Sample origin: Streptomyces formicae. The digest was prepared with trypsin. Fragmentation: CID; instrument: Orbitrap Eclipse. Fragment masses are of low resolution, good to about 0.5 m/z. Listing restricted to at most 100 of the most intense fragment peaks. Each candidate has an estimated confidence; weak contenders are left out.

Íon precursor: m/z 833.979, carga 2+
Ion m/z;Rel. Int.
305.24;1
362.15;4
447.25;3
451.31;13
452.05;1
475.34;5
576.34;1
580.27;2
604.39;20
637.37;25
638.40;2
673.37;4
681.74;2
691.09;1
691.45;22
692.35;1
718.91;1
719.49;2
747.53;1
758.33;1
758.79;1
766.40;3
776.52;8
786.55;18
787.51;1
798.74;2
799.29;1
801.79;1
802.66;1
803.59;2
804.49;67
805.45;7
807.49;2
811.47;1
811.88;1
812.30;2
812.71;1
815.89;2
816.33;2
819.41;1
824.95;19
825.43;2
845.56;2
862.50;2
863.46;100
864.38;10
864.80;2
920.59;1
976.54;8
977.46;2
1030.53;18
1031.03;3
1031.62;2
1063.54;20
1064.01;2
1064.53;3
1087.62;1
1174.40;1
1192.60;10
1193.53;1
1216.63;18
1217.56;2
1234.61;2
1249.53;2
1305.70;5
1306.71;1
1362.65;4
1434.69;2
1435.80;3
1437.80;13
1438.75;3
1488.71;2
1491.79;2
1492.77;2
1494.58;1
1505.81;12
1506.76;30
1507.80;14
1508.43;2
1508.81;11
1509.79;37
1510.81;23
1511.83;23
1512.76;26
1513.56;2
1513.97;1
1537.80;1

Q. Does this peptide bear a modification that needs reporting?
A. Yes, it bears a TMTpro tag on the N-terminus and a TMTpro tag on K10.

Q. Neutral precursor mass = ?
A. 1665.943 Da = 2 × (m/z − 1.00728).

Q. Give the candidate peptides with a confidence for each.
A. [TMTpro]-GLESLPEGEK[TMTpro]
Match probability: 99%

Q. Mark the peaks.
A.
362.15 b1
447.25 a2
451.31 y1
475.34 b2
580.27 y2
604.39 b3
637.37 y3
638.40 y3 iso1
673.37 b4-H2O
691.45 b4
692.35 b4 iso1
766.40 y4
776.52 a5
786.55 b5-H2O
787.51 b5-H2O iso1
804.49 b5
805.45 b5 iso1
824.95 prec-H2O^2
863.46 y5
864.38 y5 iso1
976.54 y6
977.46 y6 iso1
1030.53 b7
1063.54 y7
1087.62 b8
1192.60 y8
1193.53 y8 iso1
1216.63 b9
1217.56 b9 iso1
1305.70 y9
1306.71 y9 iso1

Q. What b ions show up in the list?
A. b1, b2, b3, b4, b5, b7, b8 and b9.

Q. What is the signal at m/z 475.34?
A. That peak, m/z 475.34, is b2: the first 2 residues (GL), charge 1+.